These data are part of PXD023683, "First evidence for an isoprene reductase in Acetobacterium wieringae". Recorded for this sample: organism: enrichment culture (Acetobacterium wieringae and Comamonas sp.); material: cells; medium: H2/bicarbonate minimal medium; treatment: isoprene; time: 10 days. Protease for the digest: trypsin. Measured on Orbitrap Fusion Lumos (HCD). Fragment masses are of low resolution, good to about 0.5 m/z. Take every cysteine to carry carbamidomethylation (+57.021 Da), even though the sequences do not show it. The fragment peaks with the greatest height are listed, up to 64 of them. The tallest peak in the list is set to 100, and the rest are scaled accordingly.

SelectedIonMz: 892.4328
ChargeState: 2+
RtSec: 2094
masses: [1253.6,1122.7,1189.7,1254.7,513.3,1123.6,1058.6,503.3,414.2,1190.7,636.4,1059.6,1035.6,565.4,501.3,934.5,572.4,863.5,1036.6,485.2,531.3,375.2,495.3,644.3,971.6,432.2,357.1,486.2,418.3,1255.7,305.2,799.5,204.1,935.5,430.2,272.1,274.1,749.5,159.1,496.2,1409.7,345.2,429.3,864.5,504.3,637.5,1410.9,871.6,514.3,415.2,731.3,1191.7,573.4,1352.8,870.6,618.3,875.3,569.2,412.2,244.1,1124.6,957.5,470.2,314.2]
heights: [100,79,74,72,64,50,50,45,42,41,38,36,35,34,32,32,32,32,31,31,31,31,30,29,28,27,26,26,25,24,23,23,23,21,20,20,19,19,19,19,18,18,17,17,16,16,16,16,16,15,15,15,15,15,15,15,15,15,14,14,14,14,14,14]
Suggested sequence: TGTDGVMSTANLAM(ox)LTGK - secure
Modifications: oxidation on M14
Calculated monoisotopic mass: 1782.8492 Da
Mass error: +1.0 ppm
Share of listed intensity explained: 58%
Cleavages seen: 14 of 17
Ion assignments: 204.1 [y2]; 305.2 [y3]; 418.3 [y4]; 565.4 [y5]; 636.4 [y6]; 749.5 [y7]; 863.5 [y8]; 934.5 [y9]; 1035.6 [y10]; 1122.7 [y11]; 1253.6 [y12]; 1352.8 [y13]; 1409.7 [y14]; 159.1 [b2]; 375.2 [b4]; 432.2 [b5]; 531.3 [b6]; 357.1 [b4-H2O]; 414.2 [b5-H2O]; 513.3 [b6-H2O]; 644.3 [b7-H2O]; 731.3 [b8-H2O]; 503.3 [a6]; 618.3 [y6-H2O or y12-H2O(2+)]; 415.2 [b5-H2O iso1]; 514.3 [b6-H2O iso1]; 637.5 [y6 iso1]; 864.5 [y8 iso1]; 935.5 [y9 iso1]; 1123.6 [y11 iso1]; 1254.7 [y12 iso1]; 1410.9 [y14 iso1]